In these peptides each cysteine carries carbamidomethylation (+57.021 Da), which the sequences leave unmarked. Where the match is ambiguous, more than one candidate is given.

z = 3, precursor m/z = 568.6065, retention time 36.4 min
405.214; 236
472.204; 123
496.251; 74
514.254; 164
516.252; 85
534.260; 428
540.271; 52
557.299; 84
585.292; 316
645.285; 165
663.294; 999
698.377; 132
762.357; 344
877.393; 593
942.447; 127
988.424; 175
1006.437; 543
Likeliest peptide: LAAEEAIEDVEETER, 0.99
Formula: C70H114N18O31
Calculated mass: 1702.7897 Da
Bonds covered: 8 of 14
Observed mass: 1702.798 Da
Cleavage: one end was not made by the enzyme
Annotated peaks:
* 405.214 = y3
* 514.254 = b5
* 516.252 = y4-H2O
* 534.260 = y4
* 557.299 = a6
* 585.292 = b6
* 645.285 = y5-H2O
* 663.294 = y5
* 698.377 = b7
* 762.357 = y6
* 877.393 = y7
* 942.447 = b9
* 988.424 = y8-H2O
* 1006.437 = y8

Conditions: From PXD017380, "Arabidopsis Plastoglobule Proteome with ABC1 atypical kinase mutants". The origin of the sample is Arabidopsis thaliana. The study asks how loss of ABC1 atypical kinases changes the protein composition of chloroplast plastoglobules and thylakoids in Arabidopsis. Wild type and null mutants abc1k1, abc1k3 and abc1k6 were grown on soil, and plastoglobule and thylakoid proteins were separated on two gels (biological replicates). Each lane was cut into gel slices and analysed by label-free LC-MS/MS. The proteins were cleaved with trypsin. The experiment used Q Exactive as its mass spectrometer.